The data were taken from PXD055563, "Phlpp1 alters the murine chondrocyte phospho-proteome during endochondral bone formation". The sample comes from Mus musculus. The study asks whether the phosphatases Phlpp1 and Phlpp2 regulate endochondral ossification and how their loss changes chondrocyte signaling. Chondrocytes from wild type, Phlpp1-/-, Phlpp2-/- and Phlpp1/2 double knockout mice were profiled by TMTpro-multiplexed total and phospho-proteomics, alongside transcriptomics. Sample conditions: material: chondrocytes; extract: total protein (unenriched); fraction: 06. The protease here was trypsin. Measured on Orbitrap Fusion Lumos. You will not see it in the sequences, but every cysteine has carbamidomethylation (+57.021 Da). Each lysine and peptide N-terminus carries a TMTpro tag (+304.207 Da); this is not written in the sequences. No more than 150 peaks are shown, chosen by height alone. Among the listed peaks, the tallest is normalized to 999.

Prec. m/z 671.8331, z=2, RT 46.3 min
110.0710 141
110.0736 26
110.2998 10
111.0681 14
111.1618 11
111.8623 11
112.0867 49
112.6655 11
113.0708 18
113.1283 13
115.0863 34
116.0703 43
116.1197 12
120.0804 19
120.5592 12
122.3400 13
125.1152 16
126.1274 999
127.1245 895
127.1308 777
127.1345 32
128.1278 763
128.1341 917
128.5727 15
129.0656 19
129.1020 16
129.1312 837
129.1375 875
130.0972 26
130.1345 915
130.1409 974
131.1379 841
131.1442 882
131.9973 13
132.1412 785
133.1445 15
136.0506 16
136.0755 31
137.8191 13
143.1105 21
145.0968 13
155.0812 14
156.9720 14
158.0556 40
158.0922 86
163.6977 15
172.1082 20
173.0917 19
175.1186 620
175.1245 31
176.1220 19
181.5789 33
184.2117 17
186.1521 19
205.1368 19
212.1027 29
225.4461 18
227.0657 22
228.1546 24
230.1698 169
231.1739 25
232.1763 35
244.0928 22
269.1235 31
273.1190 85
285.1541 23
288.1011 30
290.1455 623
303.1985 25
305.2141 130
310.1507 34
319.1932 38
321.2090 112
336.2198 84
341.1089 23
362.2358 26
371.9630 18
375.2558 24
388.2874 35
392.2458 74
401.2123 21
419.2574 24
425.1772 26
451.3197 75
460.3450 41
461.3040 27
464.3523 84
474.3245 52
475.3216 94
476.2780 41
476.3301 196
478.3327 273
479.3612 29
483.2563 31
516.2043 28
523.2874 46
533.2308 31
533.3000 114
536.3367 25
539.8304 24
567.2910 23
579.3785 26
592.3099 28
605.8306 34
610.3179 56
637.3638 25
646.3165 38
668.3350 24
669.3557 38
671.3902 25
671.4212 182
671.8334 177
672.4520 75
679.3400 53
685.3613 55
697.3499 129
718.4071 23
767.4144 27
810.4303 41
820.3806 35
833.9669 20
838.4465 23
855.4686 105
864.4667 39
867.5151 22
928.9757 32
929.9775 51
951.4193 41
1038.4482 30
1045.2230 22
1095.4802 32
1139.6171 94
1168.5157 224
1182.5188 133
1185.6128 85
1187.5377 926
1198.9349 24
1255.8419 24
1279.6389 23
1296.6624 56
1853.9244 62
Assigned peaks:
  175.1186 y1 +R
  290.1455 y2 +D
  533.2308 y4 +QD
  646.3165 y5 +L
  820.3806 y7 +SS
  951.4193 y8 +M
  392.2458 b1 +S
  523.2874 b2 +M
  610.3179 b3 +S
  697.3499 b4 +S
  810.4303 b5 +L
  158.0922 y1-NH3
  273.1190 y2-NH3
  516.2043 y4-NH3
  592.3099 b3-H2O
  679.3400 b4-H2O
  669.3557 a4
  671.8334 p^2+
  112.0867 Imm-R-NH3
  305.2141 whole tag
  126.1274 reporter
  127.1245 reporter
  127.1308 reporter
  127.1345 reporter
  128.1278 reporter
  128.1341 reporter
  129.1312 reporter
  129.1375 reporter
  130.1345 reporter
  130.1409 reporter
  131.1379 reporter
  131.1442 reporter
  132.1412 reporter
  133.1445 reporter
  176.1220 y1 isotope
Call: SMSSLQDDR, 99%
Calculated monoisotopic mass: 1341.6519 Da
Precursor mass error: -0.2 ppm
Protein match: Golgb1 protein (Golgb1, B2RWW2)
Protein's organism: Mus musculus
Precursor neutral mass: 1341.652 Da